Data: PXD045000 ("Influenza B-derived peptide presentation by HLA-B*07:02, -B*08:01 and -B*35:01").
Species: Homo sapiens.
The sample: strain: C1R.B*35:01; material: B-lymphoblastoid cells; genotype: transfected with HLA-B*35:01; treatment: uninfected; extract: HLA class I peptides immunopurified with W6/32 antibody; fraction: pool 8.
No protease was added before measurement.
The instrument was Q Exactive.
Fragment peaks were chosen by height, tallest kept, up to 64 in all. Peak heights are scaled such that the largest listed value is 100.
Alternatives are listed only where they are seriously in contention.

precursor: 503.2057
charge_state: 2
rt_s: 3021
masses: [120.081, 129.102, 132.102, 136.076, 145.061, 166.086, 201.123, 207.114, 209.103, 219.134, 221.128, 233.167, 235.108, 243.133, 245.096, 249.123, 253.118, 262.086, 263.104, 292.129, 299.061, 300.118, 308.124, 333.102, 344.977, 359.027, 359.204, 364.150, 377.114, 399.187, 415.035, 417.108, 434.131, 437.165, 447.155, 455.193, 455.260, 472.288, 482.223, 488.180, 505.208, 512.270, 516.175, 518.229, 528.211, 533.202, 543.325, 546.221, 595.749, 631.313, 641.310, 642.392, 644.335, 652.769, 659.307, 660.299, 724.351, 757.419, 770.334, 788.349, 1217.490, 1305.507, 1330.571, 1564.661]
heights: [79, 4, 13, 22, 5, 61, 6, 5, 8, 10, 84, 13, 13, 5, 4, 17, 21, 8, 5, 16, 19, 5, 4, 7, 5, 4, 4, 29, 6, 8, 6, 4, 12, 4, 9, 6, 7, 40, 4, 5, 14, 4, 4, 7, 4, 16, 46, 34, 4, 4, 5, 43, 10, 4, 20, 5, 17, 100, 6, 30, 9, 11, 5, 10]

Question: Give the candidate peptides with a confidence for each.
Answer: M(+15.99)NDGVYGSF
Confidence in the match: 99%
Lower-ranked matches: none

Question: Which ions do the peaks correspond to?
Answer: y1 = 166.086, y2 = 253.118, b2 = 262.086, b3 = 377.114, b4 = 434.131, b5 = 533.202, y2-H2O = 235.108, y3-H2O = 292.129, y4-H2O = 455.193, b4-NH3 = 417.108, b5-NH3 = 516.175, a5 = 505.208, int YGS = 308.124, imm(F) = 120.081, imm(Y) = 136.076

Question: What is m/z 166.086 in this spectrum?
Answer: mz=166.086; ion=y1; description=the last residue (F), charge 1+